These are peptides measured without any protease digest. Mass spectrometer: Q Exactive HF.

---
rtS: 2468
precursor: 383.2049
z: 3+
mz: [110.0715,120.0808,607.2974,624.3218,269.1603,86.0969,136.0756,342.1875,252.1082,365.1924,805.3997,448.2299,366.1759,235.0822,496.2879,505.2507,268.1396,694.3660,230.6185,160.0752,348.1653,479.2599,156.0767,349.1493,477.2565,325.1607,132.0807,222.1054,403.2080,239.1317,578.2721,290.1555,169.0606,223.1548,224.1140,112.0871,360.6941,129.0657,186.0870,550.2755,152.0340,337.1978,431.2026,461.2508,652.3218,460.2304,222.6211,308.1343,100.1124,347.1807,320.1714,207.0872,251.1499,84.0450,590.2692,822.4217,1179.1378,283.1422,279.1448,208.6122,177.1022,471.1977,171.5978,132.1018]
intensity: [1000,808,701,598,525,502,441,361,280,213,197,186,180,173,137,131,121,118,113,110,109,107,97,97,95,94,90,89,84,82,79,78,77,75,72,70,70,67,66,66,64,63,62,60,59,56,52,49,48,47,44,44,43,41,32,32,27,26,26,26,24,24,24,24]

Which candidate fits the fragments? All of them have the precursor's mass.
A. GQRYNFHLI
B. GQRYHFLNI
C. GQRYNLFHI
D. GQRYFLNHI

GQRYFLNHI (D). b and y ions matched: 5 for A, 5 for B, 6 for C and 8 for D.

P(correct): 0.99
Annotated peaks: imm(H) (110.0715) | imm(F) (120.0808) | a5 (624.3218) | y2 (269.1603) | imm(L/I) (86.0969) | imm(Y) (136.0756) | b3 (342.1875) | int(NH) (252.1082) | y3-18 (365.1924) | int(QRY) (448.2299) | y3-17 (366.1759) | y4 (496.2879) | b4 (505.2507) | y4-17 (479.2599) | a4 (477.2565) | b3-17 (325.1607) | b2-17 (169.0606) | int(NH-28) (224.1140) | imm(R-17) (112.0871) | b2 (186.0870) | b5 (652.3218) | int(RY) (320.1714) | y2-18 (251.1499) | imm(Q-17) (84.0450) | b3^2 (171.5978) | y1 (132.1018)